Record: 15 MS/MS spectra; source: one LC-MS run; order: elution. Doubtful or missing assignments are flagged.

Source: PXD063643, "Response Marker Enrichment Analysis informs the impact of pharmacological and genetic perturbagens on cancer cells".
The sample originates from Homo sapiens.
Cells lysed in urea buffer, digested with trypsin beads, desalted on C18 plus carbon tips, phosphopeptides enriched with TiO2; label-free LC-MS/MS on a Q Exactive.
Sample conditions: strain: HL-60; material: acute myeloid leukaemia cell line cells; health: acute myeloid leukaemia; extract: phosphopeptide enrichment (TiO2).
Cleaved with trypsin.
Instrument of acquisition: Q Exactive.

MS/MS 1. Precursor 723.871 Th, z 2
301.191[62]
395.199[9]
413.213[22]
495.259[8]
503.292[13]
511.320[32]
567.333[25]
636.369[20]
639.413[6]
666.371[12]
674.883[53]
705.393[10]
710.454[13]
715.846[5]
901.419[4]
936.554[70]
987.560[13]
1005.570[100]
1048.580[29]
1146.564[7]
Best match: TNKS[Phospho]PEAKPLPGK
Confidence: 99%
Fragment matches:
301.191  y3+
413.213  b4-H3PO4+
503.292  y10-H3PO4++
511.320  y5+
567.333  y11-H3PO4++
636.369  int(PEAKPL)
639.413  y6+
674.883  p-H3PO4++
710.454  y7+
936.554  y9+
1005.570  y10-H3PO4+
1048.580  b10-H3PO4+
1146.564  b10+

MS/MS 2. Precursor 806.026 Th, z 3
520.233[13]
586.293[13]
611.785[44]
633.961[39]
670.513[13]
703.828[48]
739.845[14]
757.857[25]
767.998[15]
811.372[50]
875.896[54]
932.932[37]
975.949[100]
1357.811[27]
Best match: AQS[Phospho]VSLEGSAPSPSPMHSHHHR
Confidence: 85%
Other contenders: none of these (confidence 15%)
Fragment matches:
586.293  y4+
611.785  y10++
703.828  y12++
811.372  y15++
875.896  y16++
975.949  y18++

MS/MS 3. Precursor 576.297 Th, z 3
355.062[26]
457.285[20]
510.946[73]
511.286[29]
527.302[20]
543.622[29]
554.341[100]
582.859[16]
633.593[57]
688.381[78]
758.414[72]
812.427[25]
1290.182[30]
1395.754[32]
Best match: IGT[Phospho]PTRPC[Carbamidomethyl]PLPPGKR
Confidence: 90%
Fragment matches:
457.285  y4+
511.286  y9++
554.341  y5+
688.381  y12++
758.414  y14-H3PO4++

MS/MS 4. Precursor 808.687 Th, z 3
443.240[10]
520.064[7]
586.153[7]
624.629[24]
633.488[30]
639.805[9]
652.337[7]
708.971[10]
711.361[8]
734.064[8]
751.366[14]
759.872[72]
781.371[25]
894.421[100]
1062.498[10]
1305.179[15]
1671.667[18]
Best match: TEAPGT[Phospho]PEGPEPERPSPGDGNPR
Confidence: 45%
Other contenders: T[Phospho]EAPGTPEGPEPERPSPGDGNPR (confidence 15%); none of these (confidence 40%)
Positional isomers that this scan does not fully resolve.
Fragment matches for the leading candidate:
443.240  y4+
639.805  y12++
781.371  y15++
894.421  y17++

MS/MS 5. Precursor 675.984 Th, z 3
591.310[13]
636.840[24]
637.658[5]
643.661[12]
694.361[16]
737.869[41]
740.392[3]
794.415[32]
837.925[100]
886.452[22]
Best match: SS[Phospho]PSLSDSYSHLSGRPIR
Confidence: 70%
Other contenders: S[Phospho]SPSLSDSYSHLSGRPIR (confidence 15%)
Positional isomers that this scan does not fully resolve.
Fragment matches for the leading candidate:
636.840  y11++
737.869  y13++
794.415  y14++
837.925  y15++
886.452  y16++

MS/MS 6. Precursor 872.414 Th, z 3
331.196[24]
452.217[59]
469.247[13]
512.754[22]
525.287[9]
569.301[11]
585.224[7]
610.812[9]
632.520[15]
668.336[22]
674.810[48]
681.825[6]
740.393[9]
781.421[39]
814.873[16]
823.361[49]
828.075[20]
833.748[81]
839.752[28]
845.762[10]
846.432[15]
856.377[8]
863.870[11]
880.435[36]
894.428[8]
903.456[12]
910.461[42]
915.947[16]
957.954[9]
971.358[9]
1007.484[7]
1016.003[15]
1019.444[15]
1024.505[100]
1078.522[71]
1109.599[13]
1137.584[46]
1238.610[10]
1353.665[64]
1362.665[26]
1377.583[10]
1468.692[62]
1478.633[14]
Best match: RPEPSTLENITDDKYATVSS[Phospho]PSK
Confidence: 70%
Other contenders: RPEPSTLENITDDKYATVS[Phospho]SPSK (confidence 25%)
Positional isomers that this scan does not fully resolve.
Fragment matches for the leading candidate:
331.196  y3+
512.754  b9++
525.287  y10-H3PO4++
569.301  b10++
585.224  y5+
610.812  b11-H2O++
668.336  b6+
781.421  b7+
839.752  p-H3PO4+++
856.377  y8+
880.435  b15++
910.461  b8+
915.947  b16++
957.954  b17-NH3++
1007.484  b9-NH3+
1016.003  b18++
1019.444  y9+
1024.505  b9+
1109.599  a10+
1137.584  b10+
1353.665  b12+
1377.583  y12+
1468.692  b13+
1478.633  y13+

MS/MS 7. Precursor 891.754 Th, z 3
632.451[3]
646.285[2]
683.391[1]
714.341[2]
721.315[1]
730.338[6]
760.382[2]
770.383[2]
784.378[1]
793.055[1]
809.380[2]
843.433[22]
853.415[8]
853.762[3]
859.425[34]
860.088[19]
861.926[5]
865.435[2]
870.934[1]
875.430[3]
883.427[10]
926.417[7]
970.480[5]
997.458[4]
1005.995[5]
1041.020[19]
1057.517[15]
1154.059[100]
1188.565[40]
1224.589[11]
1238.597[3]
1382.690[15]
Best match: KAS[Phospho]PEAASTPRDPIDVDLPEEAER
Confidence: 90%
Fragment matches:
646.285  b12++
730.338  y6+
843.433  y7+
1041.020  y19++
1057.517  y9+
1154.059  y21++
1188.565  y22-H3PO4++
1382.690  y12+

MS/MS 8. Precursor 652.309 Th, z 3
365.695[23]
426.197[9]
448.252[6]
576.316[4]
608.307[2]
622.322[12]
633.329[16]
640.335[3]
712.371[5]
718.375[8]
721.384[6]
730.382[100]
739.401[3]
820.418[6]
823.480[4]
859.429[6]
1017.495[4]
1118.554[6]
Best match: S[Phospho]IQDLTVTGTEPGQVSSR
Confidence: 85%
Other contenders: SIQDLT[Phospho]VTGTEPGQVSSR (confidence 10%)
Positional isomers that this scan does not fully resolve.
Fragment matches for the leading candidate:
365.695  y7++
426.197  b4-H3PO4+
448.252  y4+
576.316  y5+
633.329  y6+
640.335  b6-H3PO4+
712.371  y7-H2O+
730.382  y7+
739.401  b7-H3PO4+
859.429  y8+
1017.495  y10+
1118.554  y11+

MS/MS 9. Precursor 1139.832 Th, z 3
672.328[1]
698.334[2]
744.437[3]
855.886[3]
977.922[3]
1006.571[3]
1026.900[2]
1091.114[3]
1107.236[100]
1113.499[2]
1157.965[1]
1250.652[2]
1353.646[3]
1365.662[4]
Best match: ARTDEVPAGGS[Phospho]RSEAEDEDDEDYVPYVPLR
Confidence: 30%
Other contenders: ARTDEVPAGGSRS[Phospho]EAEDEDDEDYVPYVPLR (confidence 30%); none of these (confidence 40%)
Positional isomers that this scan does not fully resolve.
Fragment matches for the leading candidate:
672.328  b6+
698.334  b14-H3PO4++
744.437  y6+
855.886  b17-H3PO4++
977.922  b19-H3PO4++
1006.571  y8+
1026.900  b19++
1365.662  y11+

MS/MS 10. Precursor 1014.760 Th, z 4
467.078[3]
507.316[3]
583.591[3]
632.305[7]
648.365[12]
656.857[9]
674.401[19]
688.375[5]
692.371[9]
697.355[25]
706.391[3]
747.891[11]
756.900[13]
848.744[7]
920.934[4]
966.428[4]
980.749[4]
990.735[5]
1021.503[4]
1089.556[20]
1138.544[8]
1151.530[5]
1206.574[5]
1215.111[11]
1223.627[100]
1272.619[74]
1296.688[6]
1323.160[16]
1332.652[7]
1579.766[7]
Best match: HPELTKPPPLMAAEPTAPLSHSASSDPADRLS[Phospho]PFLAAR
Confidence: 60%
Other contenders: none of these (confidence 40%)
Fragment matches:
648.365  y12-H3PO4++
656.857  b12++
674.401  y6+
688.375  b6-H2O+
692.371  b13++
697.355  y12++
706.391  b6+
747.891  b14-H2O++
756.900  b14++
848.744  y24+++
920.934  y17++
1223.627  y24-H3PO4++
1272.619  y24++
1323.160  b26-H2O++

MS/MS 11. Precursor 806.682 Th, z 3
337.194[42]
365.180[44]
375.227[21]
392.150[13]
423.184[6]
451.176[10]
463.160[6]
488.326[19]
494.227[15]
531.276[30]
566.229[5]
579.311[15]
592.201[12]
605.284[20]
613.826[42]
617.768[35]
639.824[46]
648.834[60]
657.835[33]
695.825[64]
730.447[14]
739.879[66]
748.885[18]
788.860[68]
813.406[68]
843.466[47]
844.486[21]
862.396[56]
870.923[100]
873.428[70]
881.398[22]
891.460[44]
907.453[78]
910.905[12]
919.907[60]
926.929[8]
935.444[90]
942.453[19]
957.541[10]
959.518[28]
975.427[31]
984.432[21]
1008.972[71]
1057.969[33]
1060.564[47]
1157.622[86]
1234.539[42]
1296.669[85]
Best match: SSEFEDFWRPPS[Phospho]PSASPASEK
Confidence: 85%
Other contenders: SSEFEDFWRPPSPSAS[Phospho]PASEK (confidence 10%)
Positional isomers that this scan does not fully resolve.
Fragment matches for the leading candidate:
423.184  a4+
451.176  b4+
531.276  y5+
605.284  int(DFWR)
617.768  y12++
695.825  y13++
739.879  y14-H3PO4++
788.860  y14++
813.406  y15-H3PO4++
862.396  y15++
870.923  y16-H3PO4++
873.428  y9+
910.905  y16-H2O++
919.907  y16++
935.444  y17-H3PO4++
942.453  y10-H3PO4+
975.427  y17-H2O++
984.432  y17++
1008.972  y18-H3PO4++
1057.969  y18++
1234.539  y12+

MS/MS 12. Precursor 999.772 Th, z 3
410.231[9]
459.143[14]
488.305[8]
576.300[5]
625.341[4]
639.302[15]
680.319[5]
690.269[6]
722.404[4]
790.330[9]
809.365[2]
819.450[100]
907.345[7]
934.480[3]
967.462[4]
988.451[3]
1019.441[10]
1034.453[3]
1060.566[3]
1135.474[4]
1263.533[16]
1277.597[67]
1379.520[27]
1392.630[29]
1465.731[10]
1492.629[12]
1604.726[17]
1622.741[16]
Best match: VGHMS[Phospho]SVELDDELLDPDMDPPHPFPK
Confidence: 50%
Other contenders: VGHMSS[Phospho]VELDDELLDPDMDPPHPFPK (confidence 40%)
Positional isomers that this scan does not fully resolve.
Fragment matches for the leading candidate:
410.231  y7++
625.341  y5+
639.302  y11++
680.319  b7-H3PO4+
690.269  b12++
722.404  y6+
809.365  b8-H3PO4+
819.450  y7+
907.345  b8+
934.480  y8+
1277.597  y11+
1379.520  b12+
1392.630  y12+
1492.629  b13+
1622.741  b15-H3PO4+

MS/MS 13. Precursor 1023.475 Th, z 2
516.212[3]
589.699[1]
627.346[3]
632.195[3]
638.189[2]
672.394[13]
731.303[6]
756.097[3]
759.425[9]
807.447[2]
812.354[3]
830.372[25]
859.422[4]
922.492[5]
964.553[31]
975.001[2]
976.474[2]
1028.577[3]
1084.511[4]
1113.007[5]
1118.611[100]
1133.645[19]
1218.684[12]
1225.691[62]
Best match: S[Phospho]LSMDSQVPVYSPSIDLK
Confidence: 40%
Other contenders: SLSMDS[Phospho]QVPVYSPSIDLK (confidence 25%); SLS[Phospho]MDSQVPVYSPSIDLK (confidence 25%)
Positional isomers that this scan does not fully resolve.
Fragment matches for the leading candidate:
516.212  b5-H3PO4+
672.394  y6+
731.303  b7-H3PO4+
759.425  y7+
830.372  b8-H3PO4+
922.492  y8+
1118.611  y10+

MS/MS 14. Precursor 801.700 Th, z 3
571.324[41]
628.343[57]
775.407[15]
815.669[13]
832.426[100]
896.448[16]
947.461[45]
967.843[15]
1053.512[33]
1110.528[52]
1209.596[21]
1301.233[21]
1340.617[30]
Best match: SLS[Phospho]PVFNHTMVYDGFGPADLR
Confidence: 65%
Other contenders: S[Phospho]LSPVFNHTMVYDGFGPADLR (confidence 20%); SLSPVFNHT[Phospho]MVYDGFGPADLR (confidence 5%)
Positional isomers that this scan does not fully resolve.
Fragment matches for the leading candidate:
571.324  y5+
628.343  y6+
775.407  y7+
832.426  y8+
947.461  y9+
1110.528  y10+
1209.596  y11+
1340.617  y12+

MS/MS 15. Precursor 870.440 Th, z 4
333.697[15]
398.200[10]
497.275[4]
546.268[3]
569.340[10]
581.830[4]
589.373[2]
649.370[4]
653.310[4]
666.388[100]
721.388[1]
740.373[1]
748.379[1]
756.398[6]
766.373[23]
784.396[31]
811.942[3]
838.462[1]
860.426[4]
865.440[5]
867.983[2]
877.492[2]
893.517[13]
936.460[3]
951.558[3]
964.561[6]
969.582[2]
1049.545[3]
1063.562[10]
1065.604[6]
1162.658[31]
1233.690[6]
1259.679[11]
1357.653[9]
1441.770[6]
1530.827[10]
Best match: HAPTYTIPLS[Phospho]PVLS[Phospho]PTLPAEAPTAQVPPSLPR
Confidence: 80%
Other contenders: HAPTYTIPLS[Phospho]PVLSPT[Phospho]LPAEAPTAQVPPSLPR (confidence 10%)
Positional isomers that this scan does not fully resolve.
Fragment matches for the leading candidate:
333.697  y6++
398.200  int(PTAQ)
569.340  y5+
581.830  y11++
649.370  y6-NH3+
653.310  b6-H2O+
666.388  y6+
756.398  a7+
784.396  b7+
893.517  y8+
964.561  y9+
1063.562  b10-H3PO4+
1065.604  y10+
1162.658  y11+
1233.690  y12+
1259.679  b12-H3PO4+
1357.653  b12+
1530.827  y15+